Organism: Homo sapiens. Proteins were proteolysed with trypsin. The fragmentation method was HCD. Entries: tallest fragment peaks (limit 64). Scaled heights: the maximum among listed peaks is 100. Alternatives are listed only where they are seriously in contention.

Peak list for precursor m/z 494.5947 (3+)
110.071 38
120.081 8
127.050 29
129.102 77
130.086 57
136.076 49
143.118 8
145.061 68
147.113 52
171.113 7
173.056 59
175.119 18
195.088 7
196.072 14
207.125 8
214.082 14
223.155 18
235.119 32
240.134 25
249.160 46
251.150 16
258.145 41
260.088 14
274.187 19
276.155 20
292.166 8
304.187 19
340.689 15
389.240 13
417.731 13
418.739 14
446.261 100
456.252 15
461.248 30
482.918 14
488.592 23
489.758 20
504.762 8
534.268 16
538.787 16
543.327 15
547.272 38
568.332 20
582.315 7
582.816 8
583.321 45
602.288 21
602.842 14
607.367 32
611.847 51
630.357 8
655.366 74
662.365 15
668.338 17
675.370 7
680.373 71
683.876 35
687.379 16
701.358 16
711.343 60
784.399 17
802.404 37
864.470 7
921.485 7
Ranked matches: {"DGSSVRVTPHGLEK": "almost certain"}
Modified residues: none
Intensity explained: 67%
Bond coverage: 12 of 13
Protein: Partitioning defective 6 homolog beta (PARD6B, Q9BYG5)
Organism: Homo sapiens
Precursor neutral mass: 1480.762 Da
Order taken from the database: V5-R6
Matched peaks:
110.071 38 H immonium
120.081 8 unknown
127.050 29 unknown
129.102 77 y1-H2O+
130.086 57 y1-NH3+
136.076 49 unknown
143.118 8 int GL-CO
145.061 68 a2+
147.113 52 y1+
171.113 7 int GL
173.056 59 b2+
175.119 18 unknown
195.088 7 int HG
196.072 14 unknown
207.125 8 int PH-CO
214.082 14 unknown
223.155 18 unknown
235.119 32 int PH
240.134 25 unknown
249.160 46 unknown
251.150 16 unknown
258.145 41 y2-H2O+
260.088 14 b3+
274.187 19 unknown
276.155 20 y2+
292.166 8 y5++
304.187 19 unknown
340.689 15 y6++
389.240 13 y3+
417.731 13 unknown
418.739 14 unknown
446.261 100 y4+
456.252 15 y13+++
461.248 30 unknown
482.918 14 unknown
488.592 23 precursor-H2O+++
489.758 20 unknown
504.762 8 unknown
534.268 16 int PHGLE
538.787 16 unknown
543.327 15 unknown
547.272 38 b11++
568.332 20 y10++
582.315 7 unknown
582.816 8 unknown
583.321 45 y5+
602.288 21 b6+
602.842 14 y11-H2O++
607.367 32 unknown
611.847 51 y11++
630.357 8 unknown
655.366 74 y12++
662.365 15 y6-H2O+
668.338 17 b13++
675.370 7 unknown
680.373 71 y6+
683.876 35 y13++
687.379 16 unknown
701.358 16 b7+
711.343 60 unknown
784.399 17 b8-H2O+
802.404 37 b8+
864.470 7 unknown
921.485 7 unknown